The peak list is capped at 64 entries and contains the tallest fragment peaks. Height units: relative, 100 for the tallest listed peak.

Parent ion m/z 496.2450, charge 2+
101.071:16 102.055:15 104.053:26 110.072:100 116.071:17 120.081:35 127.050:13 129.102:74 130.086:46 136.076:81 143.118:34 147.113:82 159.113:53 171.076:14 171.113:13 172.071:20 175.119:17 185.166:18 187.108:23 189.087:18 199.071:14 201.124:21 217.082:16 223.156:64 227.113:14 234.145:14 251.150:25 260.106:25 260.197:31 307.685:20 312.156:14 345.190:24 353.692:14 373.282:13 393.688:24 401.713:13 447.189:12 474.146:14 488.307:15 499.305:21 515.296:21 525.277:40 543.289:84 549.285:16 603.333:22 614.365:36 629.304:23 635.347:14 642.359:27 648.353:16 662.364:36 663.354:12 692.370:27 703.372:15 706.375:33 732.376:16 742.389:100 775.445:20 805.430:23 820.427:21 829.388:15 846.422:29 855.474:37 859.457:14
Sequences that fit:
1. GNNPSDFIK [confident]
Modified residues: none | Molecular formula: C43H66N12O15 | Calculated monoisotopic mass: 990.4771 Da | Precursor mass error: -1.6 ppm | Share of listed intensity explained: 20% | Backbone bonds with an ion: 4 of 8 | Neutral mass: 990.475 Da | Stretches of unproven order: G1-N2, P4-F7
Peaks accounted for:
ion	m/z
immonium F	120.081
y1-H2O	129.102
y1-NH3	130.086
y1	147.113
b2	172.071
y2	260.197
y6^2	353.692
y7-H2O^2	401.713
y6	706.375
y7	820.427
Another precursor seems to contribute: STRPTVNEDDLLK, charge 3, m/z 496.60; its peaks: b2 189.087, b3 345.190, y3 373.282, y4 488.307, b5 543.289, y5 603.333, b6 642.359, y6 732.376, y7 846.422

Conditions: The digesting enzyme was trypsin. Fragmented using HCD.